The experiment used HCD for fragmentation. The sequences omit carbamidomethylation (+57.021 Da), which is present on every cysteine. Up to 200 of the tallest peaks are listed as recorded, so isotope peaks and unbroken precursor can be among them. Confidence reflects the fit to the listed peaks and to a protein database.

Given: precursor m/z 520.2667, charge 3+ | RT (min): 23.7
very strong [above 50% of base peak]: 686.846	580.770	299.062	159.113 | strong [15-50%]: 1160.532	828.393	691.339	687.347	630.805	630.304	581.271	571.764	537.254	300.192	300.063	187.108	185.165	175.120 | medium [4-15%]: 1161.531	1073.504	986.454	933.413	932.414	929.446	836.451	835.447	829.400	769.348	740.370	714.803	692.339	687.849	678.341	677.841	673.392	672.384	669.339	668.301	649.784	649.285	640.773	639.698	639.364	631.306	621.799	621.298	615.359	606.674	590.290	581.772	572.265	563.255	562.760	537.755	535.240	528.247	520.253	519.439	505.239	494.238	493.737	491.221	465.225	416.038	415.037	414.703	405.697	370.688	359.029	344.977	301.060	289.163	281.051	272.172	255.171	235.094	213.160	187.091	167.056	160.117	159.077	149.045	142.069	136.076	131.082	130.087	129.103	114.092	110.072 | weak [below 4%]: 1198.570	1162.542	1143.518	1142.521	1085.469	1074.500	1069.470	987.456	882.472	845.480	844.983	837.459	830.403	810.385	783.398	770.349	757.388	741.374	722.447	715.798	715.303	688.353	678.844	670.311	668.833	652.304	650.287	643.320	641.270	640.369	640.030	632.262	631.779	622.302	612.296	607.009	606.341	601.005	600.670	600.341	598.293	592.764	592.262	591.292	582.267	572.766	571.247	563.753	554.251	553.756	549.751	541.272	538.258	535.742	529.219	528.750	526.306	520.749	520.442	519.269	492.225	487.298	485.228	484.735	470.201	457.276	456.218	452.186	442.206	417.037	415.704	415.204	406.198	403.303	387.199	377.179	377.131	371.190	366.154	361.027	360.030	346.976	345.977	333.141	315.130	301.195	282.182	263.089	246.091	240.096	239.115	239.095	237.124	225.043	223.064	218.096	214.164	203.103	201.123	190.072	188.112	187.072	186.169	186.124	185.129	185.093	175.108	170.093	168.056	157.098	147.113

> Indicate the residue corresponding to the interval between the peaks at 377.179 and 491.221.
Delta = 114.042; match: asparagine (N) (residue mass 114.043).

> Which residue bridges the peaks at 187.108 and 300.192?
For a gap of 113.084, the match is leucine or isoleucine (L/I), with residue mass 113.084.

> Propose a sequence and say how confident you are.
SVLVSSGTHTVNSDR 99%

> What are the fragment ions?
Imm-H 110.072, internal GT-CO 131.082, internal GT 159.077, a2 159.113, a2 13C 160.117, y1 175.120, internal VL-CO 185.165, internal VL-CO 13C 186.169, b2 187.108, b2 13C 188.112, internal TV 201.123, internal VL 213.160, internal VL 13C 214.164, internal TH 239.115, b3-H2O 282.182, b3 300.192, b3 13C 301.195, internal SSGT 333.141, y3 377.179, y7-H2O++ 405.697, y7-H2O++ 13C 406.198, y7++ 414.703, y7++ 13C 415.204, y7++ 13C2 415.704, y8-H2O++ 456.218, y8++ 465.225, y9-H2O++ 484.735, y9-NH3++ 485.228, y4 491.221, y4 13C 492.225, y9++ 493.737, y9++ 13C 494.238, y10-H2O++ 528.247, y10-H2O++ 13C 528.750, y10++ 537.254, y10++ 13C 537.755, y10++ 13C2 538.258, y11-H2O++ 571.764, y11-H2O++ 13C 572.265, y11-H2O++ 13C2 572.766, y11++ 580.770, y11++ 13C 581.271, y11++ 13C2 581.772, y5 590.290, y5 13C 591.292, y12-H2O++ 621.298, y12-H2O++ 13C 621.799, y12-H2O++ 13C2 622.302, y12++ 630.304, y12++ 13C 630.805, y12++ 13C2 631.306, y13-H2O++ 677.841, y13-H2O++ 13C 678.341, y13-H2O++ 13C2 678.844, y13++ 686.846, y13++ 13C 687.347, y13++ 13C2 687.849, y13++ 13C3 688.353, y6 691.339, y6 13C 692.339, y7-H2O 810.385, y7 828.393, y7 13C 829.400, y7 13C2 830.403, y8 929.446, y10 1073.504, y10 13C 1074.500, y11-H2O 1142.521, y11-H2O 13C 1143.518, y11 1160.532, y11 13C 1161.531, y11 13C2 1162.542

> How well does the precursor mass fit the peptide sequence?
The calculated m/z equals 520.2655; accordingly, the error equals +2.3 ppm.

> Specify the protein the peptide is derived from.
STE20-related kinase adapter protein beta (STRADB, Q9C0K7), residues 315 to 329.

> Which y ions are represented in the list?
y1, y3, y4, y5, y6, y7, y8, y9, y10, y11, y12 and y13.

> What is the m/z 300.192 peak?
At m/z 300.192 the ion is b3, which denotes the first 3 residues (SVL), charge 1+.